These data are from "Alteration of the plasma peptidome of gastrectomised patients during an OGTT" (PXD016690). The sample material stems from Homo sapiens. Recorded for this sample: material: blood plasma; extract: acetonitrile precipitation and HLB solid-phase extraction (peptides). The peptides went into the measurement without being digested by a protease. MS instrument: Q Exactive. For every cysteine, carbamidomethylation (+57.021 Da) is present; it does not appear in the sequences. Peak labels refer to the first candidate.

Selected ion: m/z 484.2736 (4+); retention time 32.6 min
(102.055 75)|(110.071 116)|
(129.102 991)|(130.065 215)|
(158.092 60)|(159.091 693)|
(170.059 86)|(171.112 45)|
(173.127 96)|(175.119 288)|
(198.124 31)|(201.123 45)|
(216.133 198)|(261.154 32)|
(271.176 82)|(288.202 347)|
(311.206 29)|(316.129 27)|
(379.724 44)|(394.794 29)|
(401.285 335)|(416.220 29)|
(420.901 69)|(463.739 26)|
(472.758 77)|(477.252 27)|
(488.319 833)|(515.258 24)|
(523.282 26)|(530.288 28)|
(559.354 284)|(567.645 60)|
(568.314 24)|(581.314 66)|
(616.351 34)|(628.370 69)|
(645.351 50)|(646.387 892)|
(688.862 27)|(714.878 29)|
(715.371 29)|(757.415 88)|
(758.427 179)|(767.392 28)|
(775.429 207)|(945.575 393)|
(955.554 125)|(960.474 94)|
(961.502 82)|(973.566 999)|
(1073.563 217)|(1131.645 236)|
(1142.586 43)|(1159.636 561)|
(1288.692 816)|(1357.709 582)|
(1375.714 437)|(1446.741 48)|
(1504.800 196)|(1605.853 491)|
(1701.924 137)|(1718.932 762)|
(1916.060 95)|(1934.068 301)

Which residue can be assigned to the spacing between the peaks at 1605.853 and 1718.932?
The observed gap, 113.079, agrees with the residue mass of leucine or isoleucine (L/I), 113.084.

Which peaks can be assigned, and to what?
| m/z | ion |
|---|---|
| 175.119 | y(1)+ +R |
| 288.202 | y(2)+ +L |
| 401.285 | y(3)+ +L |
| 488.319 | y(4)+ +S |
| 559.354 | y(5)+ +A |
| 646.387 | y(6)+ +S |
| 775.429 | y(7)+ +E |
| 961.502 | y(8)+ +W |
| 1504.800 | y(12)+ |
| 1605.853 | y(13)+ +T |
| 1718.932 | y(14)+ +I |
| 616.351 | y(15)+++ +K |
| 216.133 | b(2)+ +SK |
| 973.566 | b(8)+ |
| 1159.636 | b(9)+ +W |
| 1288.692 | b(10)+ +E |
| 1375.714 | b(11)+ +S |
| 1446.741 | b(12)+ +A |
| 767.392 | b(13)++ +S |
| 158.092 | y(1)-NH3+ |
| 271.176 | y(2)-NH3+ |
| 628.370 | y(6)-H2O+ |
| 757.415 | y(7)-H2O+ |
| 1701.924 | y(14)-NH3+ |
| 198.124 | b(2)-H2O+ |
| 311.206 | b(3)-H2O+ |
| 955.554 | b(8)-H2O+ |
| 1357.709 | b(11)-H2O+ |
| 714.878 | b(12)-H2O++ |
| 715.371 | b(12)-NH3++ |
| 945.575 | a(8)+ |
| 1131.645 | a(9)+ |
| 1934.068 | parent+ |
| 173.127 | internal-SL-CO |
| 201.123 | internal-SL |
| 316.129 | internal-WE |
| 102.055 | imm E |
| 110.071 | imm H |
| 159.091 | imm W |

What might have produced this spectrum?
#1 SKITHRIHWESASLLR | very strong

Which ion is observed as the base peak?
The peak at m/z 973.566 is b(8)+: the first 8 residues (SKITHRIH), charge 1+.

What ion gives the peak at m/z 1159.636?
For m/z 1159.636, the assignment is b(9)+: the first 9 residues (SKITHRIHW), charge 1+.

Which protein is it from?
Complement C3 (C3, P01024), residues 1305 to 1320.